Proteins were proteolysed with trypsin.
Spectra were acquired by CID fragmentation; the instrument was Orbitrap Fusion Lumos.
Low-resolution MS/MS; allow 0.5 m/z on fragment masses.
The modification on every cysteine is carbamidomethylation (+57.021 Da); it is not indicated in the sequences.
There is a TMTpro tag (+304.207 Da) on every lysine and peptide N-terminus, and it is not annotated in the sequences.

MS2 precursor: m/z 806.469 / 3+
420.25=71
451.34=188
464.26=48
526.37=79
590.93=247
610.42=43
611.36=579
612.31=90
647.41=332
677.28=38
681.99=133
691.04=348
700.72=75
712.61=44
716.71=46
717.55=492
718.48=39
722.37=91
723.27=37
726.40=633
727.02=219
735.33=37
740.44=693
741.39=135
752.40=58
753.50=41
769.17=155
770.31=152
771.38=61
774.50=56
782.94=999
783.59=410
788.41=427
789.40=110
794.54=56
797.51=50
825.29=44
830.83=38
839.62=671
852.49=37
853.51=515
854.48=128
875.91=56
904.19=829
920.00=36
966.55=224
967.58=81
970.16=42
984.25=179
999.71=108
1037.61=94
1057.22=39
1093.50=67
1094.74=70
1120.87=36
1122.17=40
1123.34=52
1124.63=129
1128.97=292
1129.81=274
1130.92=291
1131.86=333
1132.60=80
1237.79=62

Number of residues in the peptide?
Length: 13 residues.

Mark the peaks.
420.25 [b1], 451.34 [y1], 526.37 [b4^2], 590.93 [b5^2], 610.42 [y8-18^2], 611.36 [y2], 612.31 [y2 isotope], 647.41 [b6^2], 681.99 [b7-18^2], 691.04 [b7^2], 717.55 [b8-18^2], 722.37 [y3-18], 723.27 [y3-18 isotope], 726.40 [b8^2], 740.44 [y3], 741.39 [y3 isotope], 782.94 [b9^2], 783.59 [y11^2], 839.62 [b10^2], 852.49 [b2], 853.51 [y4], 854.48 [y4 isotope], 904.19 [b11^2], 966.55 [y5], 967.58 [y5 isotope], 984.25 [b12^2], 999.71 [y12^2], 1037.61 [y6], 1124.63 [y7], 1237.79 [y8]

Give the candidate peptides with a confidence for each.
DKAQELSALLECK (high, 99%)

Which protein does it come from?
Haloacid dehalogenase like hydrolase domain containing 5 (Hdhd5, D3ZQB6), residues 140 to 152.

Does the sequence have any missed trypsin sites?
Cleavage was missed after K2, for a total of 1.

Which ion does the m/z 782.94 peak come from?
m/z: 782.94 | Ion: b9^2 | Description: the first 9 residues (DKAQELSAL), charge 2+